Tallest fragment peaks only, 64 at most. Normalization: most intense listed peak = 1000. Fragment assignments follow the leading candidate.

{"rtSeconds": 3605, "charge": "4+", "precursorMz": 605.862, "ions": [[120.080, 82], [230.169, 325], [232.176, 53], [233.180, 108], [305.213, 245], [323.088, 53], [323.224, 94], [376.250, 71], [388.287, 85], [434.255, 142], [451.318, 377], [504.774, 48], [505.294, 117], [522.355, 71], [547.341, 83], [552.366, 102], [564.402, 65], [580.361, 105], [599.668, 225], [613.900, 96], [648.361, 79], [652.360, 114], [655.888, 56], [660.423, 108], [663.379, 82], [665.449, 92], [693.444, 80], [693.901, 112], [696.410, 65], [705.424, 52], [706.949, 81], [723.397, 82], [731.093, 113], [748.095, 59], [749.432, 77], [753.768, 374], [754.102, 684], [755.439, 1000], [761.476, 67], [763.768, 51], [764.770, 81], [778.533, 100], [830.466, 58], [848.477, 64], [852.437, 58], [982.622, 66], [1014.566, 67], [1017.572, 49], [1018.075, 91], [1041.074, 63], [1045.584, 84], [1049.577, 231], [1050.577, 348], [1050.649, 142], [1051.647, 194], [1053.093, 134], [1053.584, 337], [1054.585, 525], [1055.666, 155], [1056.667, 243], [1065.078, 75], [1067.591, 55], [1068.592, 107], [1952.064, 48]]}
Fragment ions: 451.32 -> y1, 580.36 -> y2, 693.44 -> y3, 613.90 -> y5++, 706.95 -> y7++, 376.25 -> b1, 505.29 -> b2, 652.36 -> b3, 723.40 -> b4, 852.44 -> b5, 504.77 -> b6++, 120.08 -> immonium F, 305.21 -> whole tag
Likeliest peptide: (+304.21)-AEFAERSVTK(+304.21)LEK(+304.21)
Certainty: 99%
Elemental formula: C90[13C]21H185N21[15N]6O31
Explained intensity: 17%
Cleavages seen: 10 of 12
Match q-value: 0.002
From protein: Tropomyosin alpha-1 chain (TPM1, P09493)
Residues: 239-251
Species: Homo sapiens
Measured neutral mass: 2419.419 Da

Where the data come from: Biological source: Homo sapiens. The digesting enzyme was trypsin. Spectra were recorded on Orbitrap Exploris 480 using HCD fragmentation.